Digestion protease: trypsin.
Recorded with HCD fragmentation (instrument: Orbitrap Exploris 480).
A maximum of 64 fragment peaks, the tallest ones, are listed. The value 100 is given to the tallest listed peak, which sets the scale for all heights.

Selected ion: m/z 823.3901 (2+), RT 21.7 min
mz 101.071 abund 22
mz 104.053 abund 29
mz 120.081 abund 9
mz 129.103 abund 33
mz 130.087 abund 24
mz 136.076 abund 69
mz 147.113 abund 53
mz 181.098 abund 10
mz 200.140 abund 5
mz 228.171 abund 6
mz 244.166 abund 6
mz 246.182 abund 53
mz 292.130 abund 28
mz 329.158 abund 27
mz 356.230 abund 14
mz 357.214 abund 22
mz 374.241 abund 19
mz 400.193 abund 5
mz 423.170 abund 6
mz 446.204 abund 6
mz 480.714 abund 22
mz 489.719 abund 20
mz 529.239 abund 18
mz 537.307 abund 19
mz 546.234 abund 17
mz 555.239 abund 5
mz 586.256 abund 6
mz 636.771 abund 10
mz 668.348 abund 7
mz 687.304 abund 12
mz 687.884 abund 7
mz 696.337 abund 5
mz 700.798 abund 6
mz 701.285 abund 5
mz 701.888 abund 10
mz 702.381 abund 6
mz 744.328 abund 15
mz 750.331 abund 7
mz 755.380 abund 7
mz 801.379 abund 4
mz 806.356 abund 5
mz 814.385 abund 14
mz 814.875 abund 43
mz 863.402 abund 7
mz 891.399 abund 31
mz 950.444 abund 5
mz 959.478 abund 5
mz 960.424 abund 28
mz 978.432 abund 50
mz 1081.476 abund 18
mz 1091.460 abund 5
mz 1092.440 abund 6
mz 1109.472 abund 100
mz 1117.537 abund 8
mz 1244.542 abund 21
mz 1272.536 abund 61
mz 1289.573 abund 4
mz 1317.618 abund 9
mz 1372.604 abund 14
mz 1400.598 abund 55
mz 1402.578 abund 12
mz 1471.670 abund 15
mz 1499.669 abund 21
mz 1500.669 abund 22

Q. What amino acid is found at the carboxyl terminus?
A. Lysine, K.

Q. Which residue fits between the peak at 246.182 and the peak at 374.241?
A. Gap: 128.059 | Match: glutamine (Q) | Residue mass: 128.059

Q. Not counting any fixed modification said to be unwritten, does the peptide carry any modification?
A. None.

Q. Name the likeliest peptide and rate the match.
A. RGDAEGTGFSMYQVK, 99%

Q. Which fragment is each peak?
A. 101.071 (immonium Q), 104.053 (immonium M), 120.081 (immonium F), 129.103 (y1-H2O+), 130.087 (y1-NH3+), 136.076 (immonium Y), 147.113 (y1+), 228.171 (y2-H2O+), 246.182 (y2+), 292.130 (YQ internal), 329.158 (b3+), 356.230 (y3-H2O+), 357.214 (y3-NH3+), 374.241 (y3+), 400.193 (b4+), 423.170 (MYQ internal), 446.204 (b9++), 480.714 (b10-H2O++), 489.719 (b10++), 529.239 (b5+), 537.307 (y4+), 546.234 (b11-H2O++), 555.239 (b11++), 586.256 (b6+), 636.771 (b12++), 668.348 (y5+), 687.304 (b7+), 700.798 (b13++), 744.328 (b8+), 750.331 (b14++), 755.380 (y6+), 814.385 (precursor-H2O++), 814.875 (precursor-NH3++), 863.402 (a9+), 891.399 (b9+), 959.478 (y8+), 960.424 (b10-H2O+), 978.432 (b10+), 1081.476 (a11+), 1091.460 (b11-H2O+), 1092.440 (b11-NH3+), 1109.472 (b11+), 1117.537 (y10+), 1244.542 (a12+), 1272.536 (b12+), 1317.618 (y12+), 1372.604 (a13+), 1400.598 (b13+), 1471.670 (y14-H2O+), 1499.669 (b14+), 1500.669 (b14+ M+1)

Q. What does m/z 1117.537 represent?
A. m/z: 1117.537 | Ion: y10+ | Description: the last 10 residues (GTGFSMYQVK), charge 1+